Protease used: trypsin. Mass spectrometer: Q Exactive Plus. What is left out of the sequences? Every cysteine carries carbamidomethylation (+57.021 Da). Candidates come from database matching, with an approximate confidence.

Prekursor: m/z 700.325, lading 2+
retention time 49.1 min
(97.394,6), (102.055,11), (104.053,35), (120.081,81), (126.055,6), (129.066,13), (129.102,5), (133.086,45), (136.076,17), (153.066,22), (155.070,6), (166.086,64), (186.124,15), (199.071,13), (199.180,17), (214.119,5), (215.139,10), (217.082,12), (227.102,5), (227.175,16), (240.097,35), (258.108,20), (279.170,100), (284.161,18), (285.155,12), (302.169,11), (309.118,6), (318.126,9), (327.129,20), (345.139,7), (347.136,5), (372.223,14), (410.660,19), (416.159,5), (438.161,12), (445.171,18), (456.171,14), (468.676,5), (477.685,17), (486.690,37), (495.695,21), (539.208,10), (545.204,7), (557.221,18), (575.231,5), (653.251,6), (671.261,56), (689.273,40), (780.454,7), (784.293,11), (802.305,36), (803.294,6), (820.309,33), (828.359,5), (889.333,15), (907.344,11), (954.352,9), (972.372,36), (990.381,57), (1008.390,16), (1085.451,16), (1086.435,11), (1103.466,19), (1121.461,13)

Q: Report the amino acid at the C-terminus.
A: Phenylalanine [F].

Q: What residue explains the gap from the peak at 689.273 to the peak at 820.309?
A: That is a gap of 131.036, so it matches methionine (M) (residue mass 131.040).

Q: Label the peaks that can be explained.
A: 166.086 -> y1, 279.170 -> y2, 258.108 -> b2, 345.139 -> b3, 575.231 -> b5, 689.273 -> b7, 820.309 -> b8, 907.344 -> b9, 1008.390 -> b10, 240.097 -> b2-18, 327.129 -> b3-18, 456.171 -> b4-18, 557.221 -> b5-18, 671.261 -> b7-18, 802.305 -> b8-18, 803.294 -> b8-17, 889.333 -> b9-18, 990.381 -> b10-18, 1103.466 -> b11-18, 102.055 -> a1, 199.071 -> internal-SE-18, 199.180 -> internal-LL-28, 215.139 -> internal-TL, 217.082 -> internal-SE, 227.175 -> internal-LL, 284.161 -> internal-STL-18, 302.169 -> internal-STL, 318.126 -> internal-SET, 347.136 -> internal-TGGM, 104.053 -> imm(M), 120.081 -> imm(F)

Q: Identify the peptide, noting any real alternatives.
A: EQSETGGMSTLLF
Reliability: 0.99